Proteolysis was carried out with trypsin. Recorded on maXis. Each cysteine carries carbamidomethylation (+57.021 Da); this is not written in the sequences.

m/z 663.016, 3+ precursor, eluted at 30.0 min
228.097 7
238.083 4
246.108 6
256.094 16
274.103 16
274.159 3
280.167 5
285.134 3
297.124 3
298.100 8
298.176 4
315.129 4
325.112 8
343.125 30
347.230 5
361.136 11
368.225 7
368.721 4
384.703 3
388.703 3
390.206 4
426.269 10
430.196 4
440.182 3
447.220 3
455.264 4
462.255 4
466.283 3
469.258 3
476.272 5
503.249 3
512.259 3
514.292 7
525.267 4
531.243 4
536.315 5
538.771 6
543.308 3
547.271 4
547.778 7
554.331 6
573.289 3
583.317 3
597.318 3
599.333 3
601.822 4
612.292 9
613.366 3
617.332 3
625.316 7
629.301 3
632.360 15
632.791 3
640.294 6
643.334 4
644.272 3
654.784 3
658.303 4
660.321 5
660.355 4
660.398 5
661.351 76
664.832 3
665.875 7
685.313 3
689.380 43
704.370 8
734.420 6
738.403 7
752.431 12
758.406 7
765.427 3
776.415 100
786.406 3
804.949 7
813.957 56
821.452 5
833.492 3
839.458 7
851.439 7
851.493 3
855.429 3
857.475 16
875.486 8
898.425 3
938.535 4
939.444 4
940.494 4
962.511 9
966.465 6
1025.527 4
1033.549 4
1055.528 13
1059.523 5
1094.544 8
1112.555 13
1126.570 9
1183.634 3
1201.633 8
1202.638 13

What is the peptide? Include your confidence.
DGTSPTVKPAASVSGGVETVK
Reliability: 99%

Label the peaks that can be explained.
* 246.108 = a3
* 256.094 = b3-H2O
* 274.103 = b3
* 280.167 = int. PTV-H2O
* 298.176 = int. PTV
* 343.125 = b4-H2O
* 347.230 = y3
* 361.136 = b4
* 384.703 = b8-H2O^2+
* 426.269 = int. PTVK
* 440.182 = b5-H2O
* 476.272 = y4
* 547.778 = b12-H2O^2+
* 597.318 = b13-H2O^2+
* 632.360 = y6
* 640.294 = b7-H2O
* 658.303 = b7
* 689.380 = y7
* 758.406 = y8-H2O
* 765.427 = y16^2+
* 776.415 = y8
* 786.406 = b8
* 804.949 = y17-H2O^2+
* 813.957 = y17^2+
* 857.475 = y18^2+
* 875.486 = y9
* 962.511 = y10
* 1025.527 = b11
* 1033.549 = y11
* 1094.544 = b12-H2O
* 1112.555 = b12
* 1183.634 = y13-H2O
* 1201.633 = y13

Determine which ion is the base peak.
m/z: 776.415 | Ion: y8 | Description: the last 8 residues (SGGVETVK), charge 1+

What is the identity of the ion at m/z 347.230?
The signal at m/z 347.230 corresponds to y3, namely the last 3 residues (TVK), charge 1+.